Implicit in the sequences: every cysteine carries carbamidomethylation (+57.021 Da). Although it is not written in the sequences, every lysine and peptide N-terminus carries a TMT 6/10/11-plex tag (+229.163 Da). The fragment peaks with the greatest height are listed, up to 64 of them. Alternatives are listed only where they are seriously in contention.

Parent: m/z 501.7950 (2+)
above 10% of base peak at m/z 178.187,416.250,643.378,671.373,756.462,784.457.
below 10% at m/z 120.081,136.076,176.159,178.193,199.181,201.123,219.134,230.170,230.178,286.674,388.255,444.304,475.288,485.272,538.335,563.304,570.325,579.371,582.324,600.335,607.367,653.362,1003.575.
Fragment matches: 201.123: y2-H2O, 219.134: y2, 230.170: tag ion, 388.255: a1, 416.250: b1, 475.288: a2, 485.272: b2-H2O, 582.324: b3-H2O, 600.335: b3, 643.378: a4, 653.362: b4-H2O, 671.373: b4, 756.462: a5, 784.457: b5
Call: WSPAIIS, probable
Modifications: only the fixed ones | Precursor error: +0.6 ppm | Bonds covered: 4 of 6 | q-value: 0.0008 | Species: Homo sapiens | Observed mass: 1001.575 Da

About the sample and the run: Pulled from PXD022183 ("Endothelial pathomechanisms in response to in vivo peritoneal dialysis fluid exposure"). The material is from Homo sapiens. Cleaved with trypsin. The fragmentation method was HCD, and the measurements were made on Q Exactive.